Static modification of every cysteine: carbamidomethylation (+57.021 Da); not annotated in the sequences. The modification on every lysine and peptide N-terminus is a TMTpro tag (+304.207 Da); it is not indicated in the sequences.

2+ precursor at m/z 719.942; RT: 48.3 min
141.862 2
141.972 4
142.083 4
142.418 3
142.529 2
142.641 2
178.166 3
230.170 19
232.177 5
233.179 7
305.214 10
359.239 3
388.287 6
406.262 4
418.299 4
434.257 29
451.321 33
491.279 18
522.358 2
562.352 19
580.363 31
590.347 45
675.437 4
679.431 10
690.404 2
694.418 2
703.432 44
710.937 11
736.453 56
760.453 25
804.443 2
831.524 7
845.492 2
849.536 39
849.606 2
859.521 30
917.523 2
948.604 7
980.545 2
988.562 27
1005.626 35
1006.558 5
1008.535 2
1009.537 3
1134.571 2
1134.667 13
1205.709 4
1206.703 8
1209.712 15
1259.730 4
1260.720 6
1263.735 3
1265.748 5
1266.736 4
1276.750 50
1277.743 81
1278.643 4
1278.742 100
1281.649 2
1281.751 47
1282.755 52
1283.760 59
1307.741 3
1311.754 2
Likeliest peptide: EGVLGVEK 99%
Chemical formula: C52[13C]14H113N11[15N]4O19
Calculated mass: 1437.8688 Da
Explained intensity: 47%
Bonds covered: 7 of 7
Precursor neutral mass: 1437.869 Da
Stretches of unproven order: none
Peak identities:
- 736.453: y4
- 590.347: b3
- 703.432: b4
- 849.536: y5
- 1005.626: y7
- 451.321: y1
- 580.363: y2
- 859.521: b6
- 434.257: b1
- 988.562: b7
- 760.453: b5
- 562.352: a3
- 491.279: b2
- 710.937: prec-H2O(2+)
- 679.431: y3
- 305.214: cleaved tag
- 831.524: y5-H2O
- 948.604: y6
- 675.437: a4
- 406.262: a1

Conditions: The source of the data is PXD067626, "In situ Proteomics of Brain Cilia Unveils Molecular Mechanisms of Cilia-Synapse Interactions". The sample analysed here came from Mus musculus. The sample: extract: streptavidin-enriched biotinylated proteins; fraction: fraction 4. enzyme=trypsin. The fragments were produced by HCD.